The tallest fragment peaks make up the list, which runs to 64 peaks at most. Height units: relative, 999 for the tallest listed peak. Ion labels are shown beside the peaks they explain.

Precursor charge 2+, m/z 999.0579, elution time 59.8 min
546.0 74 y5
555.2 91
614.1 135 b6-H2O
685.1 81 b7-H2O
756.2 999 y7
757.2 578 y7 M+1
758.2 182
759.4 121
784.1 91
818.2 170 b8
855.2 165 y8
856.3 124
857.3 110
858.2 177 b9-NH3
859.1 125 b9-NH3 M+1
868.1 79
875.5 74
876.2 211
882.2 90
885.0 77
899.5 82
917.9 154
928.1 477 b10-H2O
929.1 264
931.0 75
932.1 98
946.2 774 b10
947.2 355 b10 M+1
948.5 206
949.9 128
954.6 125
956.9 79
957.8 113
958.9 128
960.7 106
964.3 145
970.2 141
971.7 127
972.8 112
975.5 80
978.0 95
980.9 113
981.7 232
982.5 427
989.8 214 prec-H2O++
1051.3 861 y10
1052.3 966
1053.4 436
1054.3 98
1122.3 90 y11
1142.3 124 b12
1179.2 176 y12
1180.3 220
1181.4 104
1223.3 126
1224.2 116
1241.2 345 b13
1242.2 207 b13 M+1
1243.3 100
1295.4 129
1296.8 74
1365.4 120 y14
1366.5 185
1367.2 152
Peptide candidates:
* FVQGTVADGAPVVPISAQLK | highly likely, 90%
PTMs: none | Chemical formula: C91H149N23O27 | Theoretical neutral mass: 1996.0993 Da | Error: +1.0 ppm | Explained intensity: 47% | Cleavages seen: 7 of 19 | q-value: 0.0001 | Measured neutral mass: 1996.101 Da | Stretches of unproven order: F1-V6, A7-D8, P11-V12, P14-I15, S16-K20

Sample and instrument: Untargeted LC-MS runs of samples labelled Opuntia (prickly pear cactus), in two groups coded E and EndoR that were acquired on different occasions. The digest was prepared with trypsin. Fragmentation type: CID. Low-resolution MS/MS; allow 0.5 m/z on fragment masses.